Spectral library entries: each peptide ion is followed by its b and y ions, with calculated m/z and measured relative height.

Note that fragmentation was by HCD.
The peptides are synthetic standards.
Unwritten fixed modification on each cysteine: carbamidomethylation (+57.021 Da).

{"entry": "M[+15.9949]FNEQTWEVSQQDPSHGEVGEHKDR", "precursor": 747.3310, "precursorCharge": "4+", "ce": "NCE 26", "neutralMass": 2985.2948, "mz_array": [175.119, 295.111, 449.885, 538.197, 602.610, 635.633, 674.324, 731.837, 741.364, 774.356, 795.866, 840.432, 859.896, 903.412, 952.946, 1017.467, 1073.942, 1082.425, 1110.507], "intensity_array": [17, 17, 12, 11, 17, 15, 58, 40, 51, 14, 42, 11, 12, 100, 51, 35, 10, 21, 15], "ion": ["y1", "b2", "y12³⁺", "b4", "y16³⁺", "y17³⁺", "y12²⁺", "y13²⁺", "y6", "y20³⁺", "y14²⁺", "y7", "y15²⁺", "y16²⁺", "y17²⁺", "y18²⁺", "b18²⁺", "b8", "y19²⁺"]}

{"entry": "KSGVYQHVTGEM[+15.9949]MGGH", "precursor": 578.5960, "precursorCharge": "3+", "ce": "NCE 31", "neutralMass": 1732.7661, "mz_array": [156.077, 213.098, 216.134, 270.120, 372.224, 400.706, 401.160, 418.157, 450.240, 500.764, 529.275, 535.287, 536.221, 548.196, 593.796, 663.346, 667.314, 677.238, 681.782, 734.260, 759.827, 761.345, 789.856, 800.405, 803.343, 835.307, 899.473, 934.376, 1071.435], "intensity_array": [88, 15, 5, 18, 6, 100, 12, 6, 48, 15, 6, 7, 20, 10, 5, 33, 7, 5, 19, 32, 28, 4, 11, 38, 77, 95, 5, 19, 8], "ion": ["y1", "y2", "b2", "y3", "b4", "b7²⁺", "y4", "y8²⁺", "b8²⁺", "b9²⁺", "b10²⁺", "b5", "y10²⁺", "y5", "b11²⁺", "b6", "b12²⁺", "y6", "y12²⁺", "y7", "y14²⁺", "b14²⁺", "b15²⁺", "b7", "y15²⁺", "y8", "b8", "y9", "y10"]}

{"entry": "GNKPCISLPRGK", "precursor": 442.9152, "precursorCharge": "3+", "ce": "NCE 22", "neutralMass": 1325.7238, "mz_array": [147.113, 172.072, 204.134, 229.148, 279.129, 285.690, 300.167, 329.206, 335.671, 360.235, 379.187, 385.748, 397.219, 435.729, 457.288, 465.763, 514.289, 557.250, 562.306, 570.372, 578.337, 590.816, 635.358, 657.404, 670.334, 757.366, 770.488, 870.450, 930.519], "intensity_array": [1, 6, 1, 11, 5, 4, 2, 9, 3, 1, 10, 2, 1, 4, 92, 3, 100, 19, 1, 16, 35, 1, 2, 37, 6, 14, 5, 2, 1], "ion": ["y1", "b2", "y2", "y4²⁺", "b5²⁺", "y5²⁺", "b3", "y6²⁺", "b6²⁺", "y3", "b7²⁺", "y7²⁺", "b4", "b8²⁺", "y4", "y8²⁺", "y9²⁺", "b5", "b10²⁺", "y5", "y10²⁺", "b11²⁺", "y11²⁺", "y6", "b6", "b7", "y7", "b8", "y8"]}

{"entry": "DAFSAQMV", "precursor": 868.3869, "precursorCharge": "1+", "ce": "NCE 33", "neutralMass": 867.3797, "mz_array": [118.086, 187.071, 249.127, 334.140, 377.185, 421.172, 492.209, 620.267, 751.308], "intensity_array": [52, 67, 39, 100, 22, 58, 30, 18, 11], "ion": ["y1", "b2", "y2", "b3", "y3", "b4", "b5", "b6", "b7"]}

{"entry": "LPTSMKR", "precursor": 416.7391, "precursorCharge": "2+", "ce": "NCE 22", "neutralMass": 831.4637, "mz_array": [175.119, 211.144, 311.671, 312.192, 360.197, 399.224, 434.254, 521.286, 622.334, 719.387], "intensity_array": [10, 6, 7, 1, 100, 4, 1, 7, 23, 14], "ion": ["y1", "b2", "y5²⁺", "b3", "y6²⁺", "b4", "y3", "y4", "y5", "y6"]}

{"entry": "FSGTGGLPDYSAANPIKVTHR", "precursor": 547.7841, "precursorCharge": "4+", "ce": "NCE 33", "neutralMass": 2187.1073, "mz_array": [175.119, 207.116, 235.108, 292.129, 312.178, 320.698, 377.240, 393.177, 398.563, 413.226, 425.767, 450.198, 452.918, 482.788, 507.220, 512.294, 518.307, 523.611, 553.825, 561.306, 597.341, 620.304, 640.389, 678.873, 717.357, 736.386, 753.473, 784.913, 832.384, 841.455, 850.526, 898.476, 964.569, 995.447, 1035.606, 1106.643, 1193.675, 1356.738], "intensity_array": [18, 17, 11, 2, 7, 5, 1, 5, 1, 21, 31, 2, 2, 15, 17, 27, 23, 100, 40, 1, 83, 14, 29, 55, 1, 49, 4, 37, 6, 1, 30, 1, 9, 1, 4, 2, 2, 1], "ion": ["y1", "y3²⁺", "b2", "b3", "y2", "y5²⁺", "y6²⁺", "b4", "y11³⁺", "y3", "y7²⁺", "b5", "y12³⁺", "y8²⁺", "b6", "y4", "y9²⁺", "y14³⁺", "y10²⁺", "y15³⁺", "y11²⁺", "b7", "y5", "y12²⁺", "b8", "y13²⁺", "y6", "y14²⁺", "b9", "y15²⁺", "y7", "y17²⁺", "y8", "b10", "y9", "y10", "y11", "y12"]}

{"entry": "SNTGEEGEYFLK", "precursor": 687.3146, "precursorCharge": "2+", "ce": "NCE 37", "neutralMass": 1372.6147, "mz_array": [147.113, 202.082, 260.197, 303.130, 360.151, 407.265, 570.329, 699.371, 756.393, 885.435, 1014.478, 1071.499, 1172.547], "intensity_array": [51, 100, 54, 15, 2, 51, 42, 8, 48, 33, 12, 31, 14], "ion": ["y1", "b2", "y2", "b3", "b4", "y3", "y4", "y5", "y6", "y7", "y8", "y9", "y10"]}

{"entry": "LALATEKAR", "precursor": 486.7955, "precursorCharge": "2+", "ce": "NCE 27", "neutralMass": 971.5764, "mz_array": [175.119, 185.128, 246.156, 252.150, 298.213, 302.674, 338.193, 369.250, 374.251, 394.735, 430.253, 470.297, 503.294, 599.340, 604.341, 675.378, 788.462, 798.472, 859.500], "intensity_array": [5, 54, 7, 1, 24, 7, 17, 6, 8, 100, 56, 1, 26, 1, 47, 59, 42, 1, 9], "ion": ["y1", "b2", "y2", "y4²⁺", "b3", "y5²⁺", "y6²⁺", "b4", "y3", "y7²⁺", "y8²⁺", "b5", "y4", "b6", "y5", "y6", "y7", "b8", "y8"]}

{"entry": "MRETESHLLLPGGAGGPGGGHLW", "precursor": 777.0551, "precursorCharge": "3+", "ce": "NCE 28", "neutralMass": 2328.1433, "mz_array": [205.097, 209.099, 318.181, 436.190, 455.240, 492.732, 512.262, 549.274, 560.270, 569.283, 605.816, 616.812, 626.305, 647.282, 654.342, 682.853, 711.364, 723.357, 734.314, 746.882, 775.393, 780.379, 837.400, 871.373, 906.463, 908.437, 909.452, 937.963, 965.459, 984.457, 1021.508, 1022.480, 1097.541, 1099.559, 1119.533, 1210.625, 1232.617, 1345.701], "intensity_array": [2, 1, 3, 73, 3, 100, 1, 78, 28, 2, 26, 3, 1, 4, 2, 1, 1, 8, 6, 1, 1, 4, 7, 13, 1, 2, 2, 1, 5, 4, 1, 7, 7, 2, 47, 15, 5, 1], "ion": ["y1", "b3²⁺", "y2", "b7²⁺", "y3", "b8²⁺", "y4", "b9²⁺", "y13²⁺", "y5", "b10²⁺", "y14²⁺", "y6", "b5", "b11²⁺", "b12²⁺", "b13²⁺", "y7", "b6", "b14²⁺", "b15²⁺", "y8", "y9", "b7", "y19²⁺", "y10", "b19²⁺", "b20²⁺", "y11", "b8", "y21²⁺", "y12", "b9", "y22²⁺", "y13", "b10", "y14", "y15"]}

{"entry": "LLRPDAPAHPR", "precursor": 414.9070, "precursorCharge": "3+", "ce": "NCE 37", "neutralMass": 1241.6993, "mz_array": [136.589, 175.119, 192.142, 205.119, 227.175, 240.638, 272.172, 289.164, 298.182, 324.682, 333.700, 382.227, 383.277, 409.231, 430.722, 480.268, 508.773, 565.315, 577.320, 595.356, 648.358, 666.393, 834.483, 860.437], "intensity_array": [1, 39, 1, 12, 4, 2, 72, 10, 3, 1, 2, 1, 16, 27, 1, 39, 3, 11, 26, 100, 12, 32, 6, 5], "ion": ["y2²⁺", "y1", "b3²⁺", "y3²⁺", "b2", "y4²⁺", "y2", "y5²⁺", "b5²⁺", "y6²⁺", "b6²⁺", "b7²⁺", "b3", "y3", "y8²⁺", "y4", "y9²⁺", "y10²⁺", "y5", "b5", "y6", "b6", "b8", "y8"]}